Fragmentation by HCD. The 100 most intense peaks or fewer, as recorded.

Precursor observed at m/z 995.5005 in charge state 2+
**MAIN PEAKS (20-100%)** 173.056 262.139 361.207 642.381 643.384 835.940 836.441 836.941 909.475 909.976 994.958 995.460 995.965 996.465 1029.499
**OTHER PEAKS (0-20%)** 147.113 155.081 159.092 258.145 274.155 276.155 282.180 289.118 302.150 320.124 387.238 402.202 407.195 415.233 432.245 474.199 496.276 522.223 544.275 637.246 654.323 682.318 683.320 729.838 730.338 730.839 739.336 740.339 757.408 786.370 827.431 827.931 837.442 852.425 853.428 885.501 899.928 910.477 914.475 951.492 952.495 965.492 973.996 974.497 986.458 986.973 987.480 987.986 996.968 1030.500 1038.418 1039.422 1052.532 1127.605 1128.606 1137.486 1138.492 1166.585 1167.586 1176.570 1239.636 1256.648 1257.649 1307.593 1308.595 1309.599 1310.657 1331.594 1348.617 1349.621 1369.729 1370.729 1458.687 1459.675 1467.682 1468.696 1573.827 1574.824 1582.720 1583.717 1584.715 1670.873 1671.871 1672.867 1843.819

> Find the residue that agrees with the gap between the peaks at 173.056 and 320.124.
A residue mass of 147.068, that of phenylalanine (F), matches the observed gap of 147.068.

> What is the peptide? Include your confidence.
[Carbamyl]-EFPGFLENQKDPLAVDK 0.99

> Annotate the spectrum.
y1 147.113, internal-PG 155.081, b1 173.056, y2 262.139, internal-PLA 282.180, internal-FPG 302.150, b2 320.124, y3 361.207, internal-PGFL 415.233, y4 432.245, b4 474.199, internal-PLAVD 496.276, internal-PGFLE 544.275, y6 642.381, y6 M+1 643.384, y7 757.408, y15-NH3++ 827.431, y15-NH3++ M+1 827.931, y15++ 835.940, y15++ M+1 836.441, y15++ M+2 836.941, y15++ M+3 837.442, y8 885.501, y16++ 909.475, y16++ M+1 909.976, y16++ M+2 910.477, y10 1127.605, y10 M+1 1128.606, y11 1256.648, y11 M+1 1257.649, b11-NH3 1331.594, b11 1348.617, b11 M+1 1349.621, y12 1369.729, y12 M+1 1370.729, y14 1573.827, y14 M+1 1574.824, y15 1670.873, y15 M+1 1671.871, y15 M+2 1672.867

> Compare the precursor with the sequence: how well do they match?
Calculated m/z 995.4995 implies an error of +1.0 ppm.

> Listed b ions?
b1, b2, b4 and b11.

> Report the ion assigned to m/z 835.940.
Ion: y15++. m/z: 835.940. Corresponds to the last 15 residues (PGFLENQKDPLAVDK), charge 2+.